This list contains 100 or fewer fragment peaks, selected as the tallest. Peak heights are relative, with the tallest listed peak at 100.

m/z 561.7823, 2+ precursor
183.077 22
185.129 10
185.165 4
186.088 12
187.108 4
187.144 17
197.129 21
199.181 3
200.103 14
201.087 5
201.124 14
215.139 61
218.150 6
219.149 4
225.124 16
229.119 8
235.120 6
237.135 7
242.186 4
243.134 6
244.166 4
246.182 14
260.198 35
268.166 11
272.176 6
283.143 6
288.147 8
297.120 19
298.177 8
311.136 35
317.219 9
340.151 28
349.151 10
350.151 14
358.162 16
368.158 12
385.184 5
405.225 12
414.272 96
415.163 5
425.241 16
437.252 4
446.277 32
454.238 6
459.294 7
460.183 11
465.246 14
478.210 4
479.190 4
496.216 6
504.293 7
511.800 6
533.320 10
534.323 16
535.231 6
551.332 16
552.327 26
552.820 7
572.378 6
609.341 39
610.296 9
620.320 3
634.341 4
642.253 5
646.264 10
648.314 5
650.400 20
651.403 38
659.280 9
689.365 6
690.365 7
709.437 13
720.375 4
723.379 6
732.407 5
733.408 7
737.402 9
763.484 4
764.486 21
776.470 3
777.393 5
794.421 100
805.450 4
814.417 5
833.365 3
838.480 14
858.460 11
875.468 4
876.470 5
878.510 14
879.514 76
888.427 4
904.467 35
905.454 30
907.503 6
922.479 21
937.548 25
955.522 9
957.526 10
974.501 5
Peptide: EAQGQYWLK
Match probability: 0.99
Formula: C52H75N13O15
Mass error: -0.5 ppm
Backbone bonds with an ion: 6 of 8
Observed mass: 1121.550 Da
Order taken from the database: E1-A2, L8-K9
Peaks accounted for: 183.077 is b2-H2O; 201.087 is b2; 242.186 is y2-H2O; 260.198 is y2; 311.136 is b3-H2O; 349.151 is GQY internal; 368.158 is b4-H2O; 385.184 is AQGQ internal; 446.277 is y3; 478.210 is QYW internal; 496.216 is b5-H2O; 535.231 is GQYW internal; 609.341 is y4; 659.280 is b6-H2O; 720.375 is y5-NH3; 737.402 is y5; 777.393 is y6-NH3; 794.421 is y6; 905.454 is y7-NH3; 922.479 is y7

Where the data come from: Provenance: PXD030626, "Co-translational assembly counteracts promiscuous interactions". Organism(s): Saccharomyces cerevisiae. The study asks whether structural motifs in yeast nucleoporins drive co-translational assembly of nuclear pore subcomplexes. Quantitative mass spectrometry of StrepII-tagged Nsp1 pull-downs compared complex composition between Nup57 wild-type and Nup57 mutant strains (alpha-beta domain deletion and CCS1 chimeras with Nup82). Sample details: material: affinity pull-down eluate. Protein digestion was performed with trypsin. Mass spectrometer: Orbitrap Fusion Lumos. Fragments with a clear isotope pattern were recalculated as singly charged ions.